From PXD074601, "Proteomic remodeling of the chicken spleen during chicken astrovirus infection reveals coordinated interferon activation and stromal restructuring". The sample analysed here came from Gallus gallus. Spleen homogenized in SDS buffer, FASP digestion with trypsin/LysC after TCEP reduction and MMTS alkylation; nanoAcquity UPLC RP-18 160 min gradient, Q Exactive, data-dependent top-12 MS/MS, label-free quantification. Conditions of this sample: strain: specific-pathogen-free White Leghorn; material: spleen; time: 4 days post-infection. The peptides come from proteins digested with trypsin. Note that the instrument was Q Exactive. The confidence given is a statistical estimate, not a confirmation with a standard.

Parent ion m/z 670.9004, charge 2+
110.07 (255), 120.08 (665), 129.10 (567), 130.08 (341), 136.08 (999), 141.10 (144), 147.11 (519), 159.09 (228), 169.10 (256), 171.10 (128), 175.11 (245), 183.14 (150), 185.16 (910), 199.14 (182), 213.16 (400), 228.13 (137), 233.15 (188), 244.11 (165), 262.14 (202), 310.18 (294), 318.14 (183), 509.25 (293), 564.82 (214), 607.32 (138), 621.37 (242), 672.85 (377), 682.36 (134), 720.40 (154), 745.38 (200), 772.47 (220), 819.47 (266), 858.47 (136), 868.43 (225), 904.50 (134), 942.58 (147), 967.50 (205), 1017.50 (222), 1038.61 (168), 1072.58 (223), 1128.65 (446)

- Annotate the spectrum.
  - Imm-H, 110.07
- Imm-Y, 136.08
- y1, 147.11
- y2, 310.18
- y10 2+, 564.82
- y11 2+, 621.37
- y6, 772.47
- b8, 819.47
- y8, 942.58
- y10, 1128.65

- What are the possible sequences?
  VLGEGIHLLVYK
Probability correct: 0.99
Other candidates: nothing close

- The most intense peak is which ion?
  m/z 136.08 is labelled Imm-Y, which refers to the immonium ion of tyrosine.

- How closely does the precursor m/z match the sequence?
  We calculate m/z 670.9005, so the error is -0.1 ppm.

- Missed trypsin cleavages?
  No missed sites.

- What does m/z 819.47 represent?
  The annotation at m/z 819.47 is b8, which stands for the first 8 residues (VLGEGIHL), charge 1+.